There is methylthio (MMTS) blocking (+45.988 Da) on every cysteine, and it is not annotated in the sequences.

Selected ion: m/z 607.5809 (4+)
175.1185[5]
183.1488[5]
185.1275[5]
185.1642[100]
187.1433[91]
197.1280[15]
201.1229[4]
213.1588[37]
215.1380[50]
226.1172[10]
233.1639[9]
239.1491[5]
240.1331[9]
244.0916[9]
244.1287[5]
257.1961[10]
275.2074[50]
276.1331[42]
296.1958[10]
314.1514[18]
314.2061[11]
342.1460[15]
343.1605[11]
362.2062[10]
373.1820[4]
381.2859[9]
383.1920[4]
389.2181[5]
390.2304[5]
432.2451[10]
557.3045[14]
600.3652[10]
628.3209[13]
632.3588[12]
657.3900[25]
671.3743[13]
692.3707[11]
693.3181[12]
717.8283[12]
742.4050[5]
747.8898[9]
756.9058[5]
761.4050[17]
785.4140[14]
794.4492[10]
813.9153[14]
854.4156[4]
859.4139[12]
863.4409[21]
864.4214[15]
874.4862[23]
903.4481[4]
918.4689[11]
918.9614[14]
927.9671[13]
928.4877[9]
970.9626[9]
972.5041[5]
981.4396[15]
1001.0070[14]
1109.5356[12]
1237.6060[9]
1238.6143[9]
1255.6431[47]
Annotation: 275.2074 y2 +KK, 390.2304 y3 +D, 600.3652 y5 +PI, 657.3900 y6 +G, 794.4492 y7 +H, 1255.6431 y11, 628.3209 y11^2, 692.3707 y12^2 +K, 813.9153 y14^2 +DQ, 863.4409 y15^2 +V, 1001.0070 y17^2 +FQ, 213.1588 b2 +VL, 314.2061 b3 +T, 257.1961 y2-18, 389.2181 y7-17^2, 1238.6143 y11-17, 747.8898 y13-17^2, 918.4689 y16-18^2, 918.9614 y16-17^2, 296.1958 b3-18, 185.1642 a2, 187.1433 internal LT-28, 197.1280 internal LT-18, 215.1380 internal LT, 244.0916 internal DQ, 244.1287 internal DK, 276.1331 internal FQ, 343.1605 internal QVD, 362.2062 internal TLF, 383.1920 internal GPID
Putative peptide: VLTLFQVDQKPSNYHGPIDKK
Reliability: 0.99
Precursor mass error: -0.5 ppm
Matched intensity: 66%
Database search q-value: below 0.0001
Source protein: Post-transcriptional regulator MKT1 (MKT1, P40850)
Stretches of unproven order: V1-L2, F5-Q6, D8-Q9, P11-Y14, P17-I18

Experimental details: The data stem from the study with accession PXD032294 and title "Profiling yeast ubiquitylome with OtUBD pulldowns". Sample organism: Saccharomyces cerevisiae. Sample conditions: material: whole cell lysate, affinity pulldown eluate; medium: YPD; time: mid-exponential phase. The protease used was trypsin. Acquisition was done on Q Exactive.